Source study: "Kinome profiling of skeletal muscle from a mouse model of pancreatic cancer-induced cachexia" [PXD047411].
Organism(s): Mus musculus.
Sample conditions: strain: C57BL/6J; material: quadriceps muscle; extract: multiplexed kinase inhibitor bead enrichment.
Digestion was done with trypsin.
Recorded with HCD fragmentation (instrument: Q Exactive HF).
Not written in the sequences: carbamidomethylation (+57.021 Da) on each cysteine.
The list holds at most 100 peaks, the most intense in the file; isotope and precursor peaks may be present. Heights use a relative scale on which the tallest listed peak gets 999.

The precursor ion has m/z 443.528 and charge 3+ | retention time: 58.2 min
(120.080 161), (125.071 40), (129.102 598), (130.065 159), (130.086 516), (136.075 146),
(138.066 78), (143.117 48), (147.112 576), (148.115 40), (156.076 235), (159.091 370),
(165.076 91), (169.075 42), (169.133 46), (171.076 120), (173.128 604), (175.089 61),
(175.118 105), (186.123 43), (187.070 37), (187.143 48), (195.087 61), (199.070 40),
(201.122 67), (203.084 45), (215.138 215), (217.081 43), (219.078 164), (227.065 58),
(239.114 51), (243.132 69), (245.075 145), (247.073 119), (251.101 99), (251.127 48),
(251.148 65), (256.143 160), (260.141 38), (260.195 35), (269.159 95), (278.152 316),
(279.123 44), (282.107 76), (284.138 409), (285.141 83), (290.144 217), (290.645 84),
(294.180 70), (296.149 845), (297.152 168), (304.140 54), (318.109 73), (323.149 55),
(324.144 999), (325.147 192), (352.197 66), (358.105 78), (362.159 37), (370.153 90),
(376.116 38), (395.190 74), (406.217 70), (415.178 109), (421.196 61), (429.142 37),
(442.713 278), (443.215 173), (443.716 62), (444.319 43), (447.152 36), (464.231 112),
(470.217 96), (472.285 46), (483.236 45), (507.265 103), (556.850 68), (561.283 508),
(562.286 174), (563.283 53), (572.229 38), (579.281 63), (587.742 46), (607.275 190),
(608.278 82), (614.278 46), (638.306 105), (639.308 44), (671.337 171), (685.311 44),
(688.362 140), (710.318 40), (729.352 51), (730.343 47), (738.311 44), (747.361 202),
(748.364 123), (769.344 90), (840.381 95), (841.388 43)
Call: IEDMAMMTHLH, 90%
Monoisotopic mass: 1327.5723 Da
Cleavages seen: 8 of 10
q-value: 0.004
Measured neutral mass: 1327.562 Da
Peptide ends: one end was not made by the enzyme
Peak labels:
156.08: y1
269.16: y2
406.22: y3
507.27: y4
638.31: y5
769.34: y6
840.38: y7
243.13: b2
138.07: y1-H2O
251.15: y2-H2O
215.14: a2
639.31: y5+i
841.39: y7+i